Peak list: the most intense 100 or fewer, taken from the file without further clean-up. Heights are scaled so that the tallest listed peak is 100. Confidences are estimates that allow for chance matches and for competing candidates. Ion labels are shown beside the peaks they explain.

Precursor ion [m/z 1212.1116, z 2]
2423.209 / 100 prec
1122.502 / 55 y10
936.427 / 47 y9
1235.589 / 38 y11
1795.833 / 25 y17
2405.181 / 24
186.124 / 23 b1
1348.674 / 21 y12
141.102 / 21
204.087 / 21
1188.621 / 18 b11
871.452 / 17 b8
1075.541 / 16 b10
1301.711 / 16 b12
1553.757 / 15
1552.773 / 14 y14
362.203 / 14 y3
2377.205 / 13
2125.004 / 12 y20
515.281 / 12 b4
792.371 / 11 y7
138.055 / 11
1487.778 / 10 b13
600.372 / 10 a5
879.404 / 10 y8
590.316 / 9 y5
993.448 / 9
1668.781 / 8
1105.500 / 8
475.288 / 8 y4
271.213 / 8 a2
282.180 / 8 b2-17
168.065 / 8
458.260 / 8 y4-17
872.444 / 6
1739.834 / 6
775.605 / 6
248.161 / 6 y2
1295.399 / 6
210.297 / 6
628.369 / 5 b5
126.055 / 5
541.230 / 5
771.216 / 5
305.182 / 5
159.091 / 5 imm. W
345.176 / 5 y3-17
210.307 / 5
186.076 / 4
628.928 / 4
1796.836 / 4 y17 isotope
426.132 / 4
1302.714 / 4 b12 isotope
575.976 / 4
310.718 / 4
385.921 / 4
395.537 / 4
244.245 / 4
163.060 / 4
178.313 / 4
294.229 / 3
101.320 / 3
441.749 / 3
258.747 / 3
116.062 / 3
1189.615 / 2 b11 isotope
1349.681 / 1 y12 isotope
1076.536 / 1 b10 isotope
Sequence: [+57.0215]-KITDLGADGFIIWGSSDDINTK [possible, 45%]; K[+57.0215]ITDLGADGFIIWGSSDDINTK [possible, 45%]
Same sequence; the site is what is uncertain.
Precursor neutral mass: 2422.209 Da

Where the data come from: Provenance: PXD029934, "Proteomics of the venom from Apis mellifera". Sample: Apis mellifera. Conditions of this sample: material: crude venom. Enzymatic digestion was performed using trypsin. For these measurements the instrument was Q Exactive HF-X.